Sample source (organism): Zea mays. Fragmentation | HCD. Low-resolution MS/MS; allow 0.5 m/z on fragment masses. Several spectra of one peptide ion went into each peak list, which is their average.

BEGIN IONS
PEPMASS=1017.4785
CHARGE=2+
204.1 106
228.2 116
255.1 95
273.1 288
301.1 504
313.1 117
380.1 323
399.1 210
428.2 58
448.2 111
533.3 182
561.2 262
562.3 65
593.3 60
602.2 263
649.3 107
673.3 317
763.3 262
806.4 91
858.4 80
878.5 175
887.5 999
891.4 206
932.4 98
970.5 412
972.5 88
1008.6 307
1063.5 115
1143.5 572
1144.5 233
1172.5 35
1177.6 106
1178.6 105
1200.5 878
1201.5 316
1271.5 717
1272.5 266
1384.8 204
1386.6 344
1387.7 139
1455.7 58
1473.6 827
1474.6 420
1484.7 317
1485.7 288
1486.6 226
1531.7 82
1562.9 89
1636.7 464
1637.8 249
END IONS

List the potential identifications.
LFHYSDAGPNC(cam)VAVGSSPR
Probability: 0.99

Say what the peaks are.
602.2 y6 | 673.3 y7 | 932.4 y9 | 1143.5 y11 | 1200.5 y12 | 1271.5 y13 | 1386.6 y14 | 1473.6 y15 | 1636.7 y16 | 887.5 y17²⁺ | 561.2 b4 | 763.3 b6 | 891.4 b8 | 1531.7 b14 | 255.1 y2-NH3 | 428.2 y4-H2O | 1455.7 y15-H2O | 878.5 y17-H2O²⁺ | 380.1 b3-H2O | 970.5 b9-H2O | 533.3 a4 | 806.4 a7 | 1008.6 precursor-H2O²⁺ | 562.3 b4 13C | 1144.5 y11 13C | 1201.5 y12 13C | 1272.5 y13 13C | 1387.7 y14 13C | 1474.6 y15 13C | 1637.8 y16 13C